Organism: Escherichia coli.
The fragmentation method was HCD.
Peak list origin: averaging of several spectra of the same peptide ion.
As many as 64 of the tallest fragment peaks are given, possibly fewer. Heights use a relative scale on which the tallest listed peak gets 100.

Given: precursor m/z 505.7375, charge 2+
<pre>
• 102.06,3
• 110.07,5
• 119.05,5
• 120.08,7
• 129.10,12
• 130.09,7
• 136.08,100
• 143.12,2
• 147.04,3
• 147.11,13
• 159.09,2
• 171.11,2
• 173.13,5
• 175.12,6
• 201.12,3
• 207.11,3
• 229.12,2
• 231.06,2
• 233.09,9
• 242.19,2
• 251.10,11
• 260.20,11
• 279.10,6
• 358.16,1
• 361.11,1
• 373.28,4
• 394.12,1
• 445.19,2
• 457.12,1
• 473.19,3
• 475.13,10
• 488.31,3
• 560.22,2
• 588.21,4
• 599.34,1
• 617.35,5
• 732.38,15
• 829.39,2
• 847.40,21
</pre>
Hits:
#1 YDDEDILK | 0.99
Molecular formula: C44H67N9O18
Bond coverage: 7 of 7
Organism: Escherichia coli
Assigned peaks: 102.06 [immonium E] | 129.10 [y1-H2O] | 130.09 [y1-NH3] | 136.08 [immonium Y] | 147.11 [y1] | 201.12 [int. DI-CO] | 229.12 [int. DI] | 231.06 [int. DD] | 242.19 [y2-H2O] | 251.10 [a2] | 260.20 [y2] | 279.10 [b2] | 358.16 [int. EDI] | 373.28 [y3] | 394.12 [b3] | 473.19 [int. DEDI] | 475.13 [int. DDED] | 488.31 [y4] | 599.34 [y5-H2O] | 617.35 [y5] | 732.38 [y6] | 829.39 [y7-H2O] | 847.40 [y7]